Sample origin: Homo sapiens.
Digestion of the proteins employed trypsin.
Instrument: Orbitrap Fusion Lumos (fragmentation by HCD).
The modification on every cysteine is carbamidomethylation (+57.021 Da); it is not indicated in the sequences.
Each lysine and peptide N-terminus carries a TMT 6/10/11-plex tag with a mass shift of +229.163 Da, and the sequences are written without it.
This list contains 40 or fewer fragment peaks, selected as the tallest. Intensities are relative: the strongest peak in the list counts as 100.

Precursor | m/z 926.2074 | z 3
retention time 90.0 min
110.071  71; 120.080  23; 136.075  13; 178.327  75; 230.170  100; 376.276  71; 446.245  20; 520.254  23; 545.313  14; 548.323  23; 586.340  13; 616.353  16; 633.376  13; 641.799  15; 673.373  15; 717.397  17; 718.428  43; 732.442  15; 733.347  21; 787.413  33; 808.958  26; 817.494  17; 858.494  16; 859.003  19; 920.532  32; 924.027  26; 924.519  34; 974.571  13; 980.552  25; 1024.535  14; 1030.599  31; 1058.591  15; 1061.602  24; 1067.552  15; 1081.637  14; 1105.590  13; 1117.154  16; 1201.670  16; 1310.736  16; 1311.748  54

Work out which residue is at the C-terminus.
Residue: lysine (K).

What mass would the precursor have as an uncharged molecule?
Multiplying (m/z − 1.00728) by 3 gives a neutral mass of 2775.600 Da.

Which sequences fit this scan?
SEVATLTAAGKEVMLVGIGDK, 0.99

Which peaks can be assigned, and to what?
376.276 = y1, 548.323 = y3, 718.428 = y5, 817.494 = y6, 1061.602 = y8, 1030.599 = y16(2+), 446.245 = b2, 545.313 = b3, 616.353 = b4, 717.397 = b5, 808.958 = b12(2+), 858.494 = b13(2+), 924.027 = b14(2+), 980.552 = b15(2+), 1058.591 = b17(2+), 920.532 = prec-17(3+), 230.170 = tag ion, 859.003 = b13(2+) iso1

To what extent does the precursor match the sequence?
Computed m/z 926.2081, giving -0.7 ppm error.

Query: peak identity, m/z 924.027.
Ion b14(2+) is the peak at m/z 924.027: the first 14 residues (SEVATLTAAGKEVM), charge 2+.

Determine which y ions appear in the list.
y1, y3, y5, y6, y8 and y16.